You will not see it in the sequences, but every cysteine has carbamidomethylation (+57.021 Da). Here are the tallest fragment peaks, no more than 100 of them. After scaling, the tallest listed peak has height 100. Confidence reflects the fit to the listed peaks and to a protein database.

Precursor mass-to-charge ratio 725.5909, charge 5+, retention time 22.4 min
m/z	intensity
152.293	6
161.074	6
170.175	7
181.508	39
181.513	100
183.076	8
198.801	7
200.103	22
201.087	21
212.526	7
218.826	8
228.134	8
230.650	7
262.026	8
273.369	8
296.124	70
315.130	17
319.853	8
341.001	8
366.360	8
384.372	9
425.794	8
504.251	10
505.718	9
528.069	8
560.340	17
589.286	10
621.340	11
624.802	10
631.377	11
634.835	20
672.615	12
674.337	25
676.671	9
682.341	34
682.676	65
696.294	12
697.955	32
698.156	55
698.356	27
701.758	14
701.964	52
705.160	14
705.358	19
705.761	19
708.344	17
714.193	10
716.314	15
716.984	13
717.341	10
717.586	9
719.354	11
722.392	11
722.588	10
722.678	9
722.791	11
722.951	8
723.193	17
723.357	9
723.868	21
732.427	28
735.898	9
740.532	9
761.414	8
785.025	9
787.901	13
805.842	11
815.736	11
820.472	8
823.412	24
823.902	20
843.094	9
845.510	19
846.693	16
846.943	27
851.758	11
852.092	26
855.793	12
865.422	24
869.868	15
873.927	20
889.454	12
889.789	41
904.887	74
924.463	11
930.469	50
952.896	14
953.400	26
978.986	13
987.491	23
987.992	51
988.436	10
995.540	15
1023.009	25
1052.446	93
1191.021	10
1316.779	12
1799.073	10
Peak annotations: 560.34 = y5, 631.38 = y6 +A, 732.43 = y7 +T, 845.51 = y8 +L, 589.29 = b11^2, 624.80 = b12^2 +A, 674.34 = b13^2 +V, 723.87 = b14^2 +V, 787.90 = b15^2 +Q, 823.41 = b16^2 +A, 851.76 = b24^3, 889.45 = b25^3 +L, 852.09 = b24^3 iso1
Assignment: LKDANQHGPSEAVVQAVQFHPNGQLLLTAGLDKK (90%)
Elemental formula: C160H259N47O49; Matched intensity: 12%; Observed mass: 3622.918 Da

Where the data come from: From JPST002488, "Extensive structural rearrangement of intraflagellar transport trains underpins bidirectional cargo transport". Organism(s): Chlamydomonas reinhardtii. Recorded for this sample: strain: CC-4422 (dhc1b-3, mt+); genotype: dhc1b-3 temperature-sensitive dynein-2 heavy chain mutant; material: cilia; treatment: 34 °C for 10 hours, in situ DSSO cross-linking; medium: Tris-acetate-phosphate (TAP); extract: DSSO cross-linked peptides, size exclusion chromatography fraction; fraction: SEC A4. Digestion enzyme: trypsin. The mass spectrometer used for acquisition was Orbitrap Eclipse.